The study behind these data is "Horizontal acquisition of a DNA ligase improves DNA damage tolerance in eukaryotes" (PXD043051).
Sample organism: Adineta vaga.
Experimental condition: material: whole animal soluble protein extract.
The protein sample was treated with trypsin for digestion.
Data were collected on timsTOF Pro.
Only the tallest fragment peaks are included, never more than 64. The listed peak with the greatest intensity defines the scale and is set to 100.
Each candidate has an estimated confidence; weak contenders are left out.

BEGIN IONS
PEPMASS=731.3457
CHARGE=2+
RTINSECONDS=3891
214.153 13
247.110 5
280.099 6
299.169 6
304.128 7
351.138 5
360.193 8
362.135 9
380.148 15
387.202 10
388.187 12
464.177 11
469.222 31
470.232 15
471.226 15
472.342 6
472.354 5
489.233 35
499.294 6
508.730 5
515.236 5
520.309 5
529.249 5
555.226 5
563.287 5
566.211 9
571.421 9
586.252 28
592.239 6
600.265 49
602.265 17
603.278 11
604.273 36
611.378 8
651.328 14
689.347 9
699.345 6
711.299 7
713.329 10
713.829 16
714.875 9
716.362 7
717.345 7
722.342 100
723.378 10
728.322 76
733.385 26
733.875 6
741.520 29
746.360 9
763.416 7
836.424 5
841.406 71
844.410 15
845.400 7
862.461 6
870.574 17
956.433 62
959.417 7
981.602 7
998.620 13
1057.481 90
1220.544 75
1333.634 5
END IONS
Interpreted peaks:
* 214.153 = a2
* 362.135 = internal YTD-18
* 380.148 = internal YTD
* 387.202 = b3-18
* 388.187 = b3-17
* 469.222 = y3
* 489.233 = b4-17
* 529.249 = y8^2
* 600.265 = y4
* 602.265 = y9-17^2
* 603.278 = b5-18
* 711.299 = y5-17
* 716.362 = b6-18
* 717.345 = b6-17
* 722.342 = parent-18^2
* 728.322 = y5
* 841.406 = y6
* 845.400 = b7-17
* 956.433 = y7
* 1057.481 = y8
* 1220.544 = y9
* 1333.634 = y10
Possible identities: {"QIYTDLQMYMR": "99%"}
PTMs: none
Formula: C64H100N16O19S2
Explained intensity: 62%
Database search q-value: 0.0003
Precursor neutral mass: 1460.677 Da
Order taken from the database: Y9-R11